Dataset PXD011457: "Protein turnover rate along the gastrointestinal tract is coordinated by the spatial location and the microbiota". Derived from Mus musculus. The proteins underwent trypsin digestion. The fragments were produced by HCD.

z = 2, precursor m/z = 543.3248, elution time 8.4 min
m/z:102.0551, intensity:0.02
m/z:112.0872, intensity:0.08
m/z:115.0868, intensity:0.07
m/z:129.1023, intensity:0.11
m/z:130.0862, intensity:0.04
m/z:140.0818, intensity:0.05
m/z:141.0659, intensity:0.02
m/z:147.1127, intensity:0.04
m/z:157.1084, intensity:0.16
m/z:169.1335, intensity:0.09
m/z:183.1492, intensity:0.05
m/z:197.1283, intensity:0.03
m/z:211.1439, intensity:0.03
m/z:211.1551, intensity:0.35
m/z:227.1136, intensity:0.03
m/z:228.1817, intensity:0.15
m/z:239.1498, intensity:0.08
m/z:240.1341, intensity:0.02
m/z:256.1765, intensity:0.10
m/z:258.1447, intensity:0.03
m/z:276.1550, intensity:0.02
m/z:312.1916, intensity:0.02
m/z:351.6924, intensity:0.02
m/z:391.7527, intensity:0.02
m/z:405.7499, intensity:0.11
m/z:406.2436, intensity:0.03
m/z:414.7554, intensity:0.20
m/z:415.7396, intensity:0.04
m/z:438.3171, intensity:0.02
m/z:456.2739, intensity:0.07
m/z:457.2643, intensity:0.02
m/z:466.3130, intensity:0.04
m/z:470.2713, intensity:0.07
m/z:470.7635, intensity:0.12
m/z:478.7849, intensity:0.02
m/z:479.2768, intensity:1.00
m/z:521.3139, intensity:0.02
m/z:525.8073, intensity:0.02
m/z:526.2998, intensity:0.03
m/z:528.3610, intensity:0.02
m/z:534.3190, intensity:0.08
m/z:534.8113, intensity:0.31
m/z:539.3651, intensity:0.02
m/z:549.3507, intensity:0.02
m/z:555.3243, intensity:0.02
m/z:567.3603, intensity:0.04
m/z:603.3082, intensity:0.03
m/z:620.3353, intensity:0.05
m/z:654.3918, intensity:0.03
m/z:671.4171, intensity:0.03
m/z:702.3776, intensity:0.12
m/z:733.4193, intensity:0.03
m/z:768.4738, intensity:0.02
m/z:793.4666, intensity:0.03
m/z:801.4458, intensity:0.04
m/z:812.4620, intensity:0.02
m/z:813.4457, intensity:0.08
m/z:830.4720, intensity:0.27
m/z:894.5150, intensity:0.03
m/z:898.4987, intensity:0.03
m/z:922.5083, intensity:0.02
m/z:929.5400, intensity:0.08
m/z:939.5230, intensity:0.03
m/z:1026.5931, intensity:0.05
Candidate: RVPLTSREK (very high, 99%)
Chemical formula: C46H84N16O14; Calculated mass: 1084.6353 Da; Bonds covered: 8 of 8; Observed mass: 1084.635 Da
Peaks accounted for: [(102.0551, "Imm-E"), (112.0872, "Imm-R-NH3"), (129.1023, "y1-H2O"), (130.0862, "y1-NH3"), (147.1127, "y1"), (228.1817, "a2"), (239.1498, "b2-NH3"), (256.1765, "b2"), (258.1447, "y2-H2O"), (276.1550, "y2"), (312.1916, "internal-PLT"), (405.7499, "b7²⁺"), (415.7396, "y7²⁺"), (438.3171, "a4"), (466.3130, "b4"), (470.2713, "b8²⁺"), (534.3190, "p-H2O²⁺"), (534.8113, "p-NH3²⁺"), (539.3651, "a5"), (549.3507, "b5-H2O"), (555.3243, "internal-PLTSR"), (567.3603, "b5"), (603.3082, "y5-NH3"), (620.3353, "y5"), (654.3918, "b6"), (733.4193, "y6"), (793.4666, "b7-NH3"), (812.4620, "y7-H2O"), (813.4457, "y7-NH3"), (830.4720, "y7"), (922.5083, "b8-NH3"), (929.5400, "y8")]